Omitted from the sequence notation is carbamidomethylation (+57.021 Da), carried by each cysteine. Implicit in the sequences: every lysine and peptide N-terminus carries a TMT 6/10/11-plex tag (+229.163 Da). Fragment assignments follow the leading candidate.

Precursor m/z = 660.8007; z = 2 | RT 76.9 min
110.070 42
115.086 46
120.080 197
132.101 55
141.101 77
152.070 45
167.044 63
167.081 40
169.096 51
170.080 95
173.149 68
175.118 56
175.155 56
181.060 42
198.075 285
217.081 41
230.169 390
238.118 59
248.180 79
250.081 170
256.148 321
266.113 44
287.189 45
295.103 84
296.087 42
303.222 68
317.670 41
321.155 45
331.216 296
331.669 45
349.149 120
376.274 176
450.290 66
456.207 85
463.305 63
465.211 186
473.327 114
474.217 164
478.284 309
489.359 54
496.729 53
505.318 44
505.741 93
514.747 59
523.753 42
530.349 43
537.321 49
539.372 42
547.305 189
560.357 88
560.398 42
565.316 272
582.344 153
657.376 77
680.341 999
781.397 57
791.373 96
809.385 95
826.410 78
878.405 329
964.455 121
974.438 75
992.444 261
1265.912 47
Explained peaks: {"y(1) +L": 132.10, "b(1) +T": 331.22, "b(2) +F": 478.28, "b(3) +S": 565.32, "b(4) +D": 680.34, "b(5) +E": 809.39, "b(3)-H2O": 547.31, "b(5)-H2O": 791.37, "b(6)-H3PO4": 878.41, "b(7)-H3PO4": 992.44, "a(1)": 303.22, "a(2)": 450.29, "a(3)": 537.32, "Imm-F": 120.08, "whole tag": 230.17}
Suggested sequence: TFSDES[Phospho]NVL (prob. 99%)
Modified residues: phosphorylation on S6
Protein: Phospholipid-transporting ATPase IG (ATP11C, Q8NB49)
Residues: 1124-1132
Protein's organism: Homo sapiens
Residues whose order the peaks leave open: S6-V8

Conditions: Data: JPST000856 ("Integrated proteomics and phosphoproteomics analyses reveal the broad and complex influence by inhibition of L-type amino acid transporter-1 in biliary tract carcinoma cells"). The origin of the sample is Homo sapiens. Conditions of this sample: strain: KKU-055; material: biliary tract cancer cells; extract: IMAC phosphopeptide enrichment. Cleaved with trypsin. Spectra from Q Exactive.